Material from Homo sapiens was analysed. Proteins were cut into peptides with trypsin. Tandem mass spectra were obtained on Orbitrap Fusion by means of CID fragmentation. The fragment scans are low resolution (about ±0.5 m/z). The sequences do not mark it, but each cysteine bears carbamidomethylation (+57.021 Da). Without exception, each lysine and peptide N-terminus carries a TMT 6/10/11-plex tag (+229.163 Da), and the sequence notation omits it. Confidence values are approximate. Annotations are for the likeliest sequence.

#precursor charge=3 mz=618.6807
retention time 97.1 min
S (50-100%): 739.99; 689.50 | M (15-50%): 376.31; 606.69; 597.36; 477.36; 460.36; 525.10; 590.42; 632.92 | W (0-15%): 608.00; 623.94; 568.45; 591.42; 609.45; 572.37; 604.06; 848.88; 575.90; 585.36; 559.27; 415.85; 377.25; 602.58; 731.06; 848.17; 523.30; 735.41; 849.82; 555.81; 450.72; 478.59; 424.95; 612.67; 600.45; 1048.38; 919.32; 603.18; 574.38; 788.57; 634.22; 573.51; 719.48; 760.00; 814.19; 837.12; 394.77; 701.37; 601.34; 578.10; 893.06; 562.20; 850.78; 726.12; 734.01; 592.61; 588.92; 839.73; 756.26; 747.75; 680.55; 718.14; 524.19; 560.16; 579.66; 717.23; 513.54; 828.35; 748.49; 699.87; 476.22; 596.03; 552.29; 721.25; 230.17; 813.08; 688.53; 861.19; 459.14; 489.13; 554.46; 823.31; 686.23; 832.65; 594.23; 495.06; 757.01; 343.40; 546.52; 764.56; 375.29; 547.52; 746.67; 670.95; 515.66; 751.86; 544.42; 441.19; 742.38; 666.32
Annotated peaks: y(1) (376.31), y(1) M+1 (377.25), b(7)++ or y(2)-NH3 (460.36), y(2) (477.36), b(8)++ (525.10), b(9)-H2O++ (559.27), b(9)++ (568.45), y(3)-H2O (572.37), y(3)-H2O M+1 (573.51), y(3) (590.42), b(10)-H2O++ (623.94), b(10)++ (632.92), b(11)++ (689.50), y(4) (719.48), b(5) (735.41), b(12)++ (739.99)
Potential peptides:
1. SM(ox)GLTLAESELTK (confidence 99%)
PTMs: oxidation on M2 | Precursor mass error: -1.0 ppm | Matched intensity: 49% | Source protein: Rho guanine nucleotide exchange factor 12 (ARHGEF12, Q9NZN5) | Protein positions: 488-500 | Protein's organism: Homo sapiens | Precursor neutral mass: 1853.020 Da | Residues the ladder does not order: S1-T5, L6-E8